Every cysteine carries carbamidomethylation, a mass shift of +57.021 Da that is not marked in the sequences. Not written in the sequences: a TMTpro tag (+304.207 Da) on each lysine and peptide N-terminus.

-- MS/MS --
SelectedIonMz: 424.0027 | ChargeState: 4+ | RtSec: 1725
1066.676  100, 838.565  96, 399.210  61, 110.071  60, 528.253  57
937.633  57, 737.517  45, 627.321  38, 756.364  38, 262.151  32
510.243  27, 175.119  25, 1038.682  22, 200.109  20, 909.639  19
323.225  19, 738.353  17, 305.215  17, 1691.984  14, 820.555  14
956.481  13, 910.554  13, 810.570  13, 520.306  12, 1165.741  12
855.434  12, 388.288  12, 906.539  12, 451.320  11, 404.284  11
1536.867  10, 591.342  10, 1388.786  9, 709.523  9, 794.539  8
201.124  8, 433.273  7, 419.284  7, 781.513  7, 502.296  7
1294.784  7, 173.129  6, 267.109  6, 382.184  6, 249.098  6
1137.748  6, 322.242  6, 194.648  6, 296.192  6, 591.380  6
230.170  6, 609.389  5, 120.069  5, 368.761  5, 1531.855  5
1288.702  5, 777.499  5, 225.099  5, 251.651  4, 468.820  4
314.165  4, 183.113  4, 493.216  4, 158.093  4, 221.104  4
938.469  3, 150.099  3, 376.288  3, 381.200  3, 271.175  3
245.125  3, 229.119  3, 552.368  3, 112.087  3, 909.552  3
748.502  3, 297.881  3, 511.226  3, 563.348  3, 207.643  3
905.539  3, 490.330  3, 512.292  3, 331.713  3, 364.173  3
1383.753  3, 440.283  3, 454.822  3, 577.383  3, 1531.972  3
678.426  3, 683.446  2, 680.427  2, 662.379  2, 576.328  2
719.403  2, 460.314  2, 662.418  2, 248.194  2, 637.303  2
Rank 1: KTVEVEHSR (near certain)
Modified residues: only the fixed ones
Theoretical neutral mass: 1691.9816 Da
Share of listed intensity explained: 74%
Bonds covered: 8 of 8
Protein's organism: Rattus norvegicus
Assignments:
1066.676 → b4
838.565 → b2
399.210 → y3
110.071 → H immonium
528.253 → y4
937.633 → b3
737.517 → b1
627.321 → y5
756.364 → y6
262.151 → y2
510.243 → y4-H2O
175.119 → y1
1038.682 → a4
200.109 → y3(2+)
909.639 → a3
738.353 → y6-H2O
305.215 → tag ion
820.555 → b2-H2O
956.481 → y8
810.570 → a2
1165.741 → b5
855.434 → y7
709.523 → a1
201.124 → internal-TV
1294.784 → b6
173.129 → internal-TV-CO
267.109 → internal-EH
382.184 → y3-NH3
249.098 → internal-EH-H2O
1137.748 → a5
225.099 → internal-HS
314.165 → y5(2+)
183.113 → internal-TV-H2O
158.093 → y1-NH3
938.469 → y8-H2O
381.200 → y3-H2O
245.125 → y2-NH3
229.119 → internal-VE
112.087 → R-NH3 immonium
511.226 → y4-NH3
460.314 → b3-H2O(2+)

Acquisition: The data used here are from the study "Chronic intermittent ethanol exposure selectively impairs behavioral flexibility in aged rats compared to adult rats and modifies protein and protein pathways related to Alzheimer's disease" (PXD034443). Source species: Rattus norvegicus. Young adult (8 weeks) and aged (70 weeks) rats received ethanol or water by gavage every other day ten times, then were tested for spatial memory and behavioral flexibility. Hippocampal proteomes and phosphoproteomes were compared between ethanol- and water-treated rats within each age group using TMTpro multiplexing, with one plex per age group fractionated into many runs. Conditions of this sample: material: hippocampus; time: young adult (8 weeks old at start); tmt mix: ethanol gavage and water gavage rats; fraction: 4. The proteins underwent trypsin digestion. Instrument of acquisition: Q Exactive HF.